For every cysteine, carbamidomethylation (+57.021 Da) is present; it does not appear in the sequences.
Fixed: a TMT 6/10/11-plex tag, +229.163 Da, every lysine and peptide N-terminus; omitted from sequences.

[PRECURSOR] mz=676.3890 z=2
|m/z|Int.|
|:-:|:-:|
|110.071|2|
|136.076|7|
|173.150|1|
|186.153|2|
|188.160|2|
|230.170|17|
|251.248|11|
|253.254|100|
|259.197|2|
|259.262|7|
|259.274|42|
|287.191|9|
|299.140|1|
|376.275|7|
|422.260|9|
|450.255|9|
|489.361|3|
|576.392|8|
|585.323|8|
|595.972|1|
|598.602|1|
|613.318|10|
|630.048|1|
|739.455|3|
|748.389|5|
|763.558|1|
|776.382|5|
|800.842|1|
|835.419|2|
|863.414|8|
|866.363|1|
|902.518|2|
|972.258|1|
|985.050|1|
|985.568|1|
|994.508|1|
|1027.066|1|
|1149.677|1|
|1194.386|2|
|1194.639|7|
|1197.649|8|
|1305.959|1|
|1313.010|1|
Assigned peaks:
  376.275 y1 +K
  489.361 y2 +L
  576.392 y3 +S
  739.455 y4 +Y
  902.518 y5 +Y
  287.191 b1 +G
  450.255 b2 +Y
  613.318 b3 +Y
  776.382 b4 +Y
  863.414 b5 +S
  259.197 a1
  422.260 a2
  585.323 a3
  748.389 a4
  835.419 a5
  136.076 Y immonium
  230.170 whole tag
Proposed peptide: GYYYSLK
How sure: 0.99
Runners-up: -
Chemical formula: C60[13C]8H100N10[15N]2O16
Precursor error: +3.3 ppm
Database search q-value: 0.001
Measured neutral mass: 1350.763 Da
Order taken from the database: none

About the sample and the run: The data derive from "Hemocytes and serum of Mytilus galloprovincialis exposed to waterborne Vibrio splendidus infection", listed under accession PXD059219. Species: Mytilus galloprovincialis. Experimental condition: run type: fraction series; material: hemocytes; tmt mix: 5 control and 5 Vibrio splendidus infected pools; fraction: high pH fraction 7. Protein cleavage by trypsin. The instrument used was LTQ Orbitrap Elite.